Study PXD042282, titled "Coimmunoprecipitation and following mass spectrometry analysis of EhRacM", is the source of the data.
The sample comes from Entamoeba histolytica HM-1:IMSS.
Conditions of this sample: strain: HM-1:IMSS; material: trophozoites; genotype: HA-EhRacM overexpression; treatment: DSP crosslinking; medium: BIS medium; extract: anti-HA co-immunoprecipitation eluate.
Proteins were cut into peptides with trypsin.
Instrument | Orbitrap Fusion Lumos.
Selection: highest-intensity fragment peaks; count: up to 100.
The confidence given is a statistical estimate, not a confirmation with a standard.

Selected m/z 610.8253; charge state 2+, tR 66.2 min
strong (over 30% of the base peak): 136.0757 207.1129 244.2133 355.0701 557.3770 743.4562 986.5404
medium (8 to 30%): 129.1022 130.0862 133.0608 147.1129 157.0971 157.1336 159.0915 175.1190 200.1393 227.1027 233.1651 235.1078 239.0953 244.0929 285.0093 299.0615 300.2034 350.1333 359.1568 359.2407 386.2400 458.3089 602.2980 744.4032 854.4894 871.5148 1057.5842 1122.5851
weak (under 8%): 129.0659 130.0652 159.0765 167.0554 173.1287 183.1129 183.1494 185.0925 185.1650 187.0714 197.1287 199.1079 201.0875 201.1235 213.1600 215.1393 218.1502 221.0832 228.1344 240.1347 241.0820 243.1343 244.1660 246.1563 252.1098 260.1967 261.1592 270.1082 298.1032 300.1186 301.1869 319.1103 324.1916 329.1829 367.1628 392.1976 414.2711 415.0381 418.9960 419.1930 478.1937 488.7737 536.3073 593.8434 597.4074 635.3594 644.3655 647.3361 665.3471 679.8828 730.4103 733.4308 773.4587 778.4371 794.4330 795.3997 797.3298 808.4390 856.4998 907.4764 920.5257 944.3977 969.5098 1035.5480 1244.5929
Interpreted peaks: 175.1190 is y1; 246.1563 is y2; 359.2407 is y3; 458.3089 is y4; 557.3770 is y5; 743.4562 is y6; 871.5148 is y7; 986.5404 is y8; 1057.5842 is y9; 235.1078 is b2; 350.1333 is b3; 478.1937 is b4; 854.4894 is y7-NH3; 969.5098 is y8-NH3; 207.1129 is a2; 136.0757 is imm(Y); 159.0915 is imm(W)
Shortlist:
#1 YADQWVVLAR (prob. 0.99)
Chemical formula: C57H85N15O15; Calculated monoisotopic mass: 1219.6350 Da; Bonds covered: 9 of 9; Source protein: Rho guanine nucleotide exchange factor, putative (EHI_183580, C4M737); Species: Entamoeba histolytica; Observed mass: 1219.636 Da; Residues whose order the peaks leave open: none
Further peaks fit a co-eluting peptide: QGEELEEFLK, charge 2, m/z 611.30; its peaks: 147.1129 is y1; 260.1967 is y2; 536.3073 is y4; 665.3471 is y5; 778.4371 is y6; 907.4764 is y7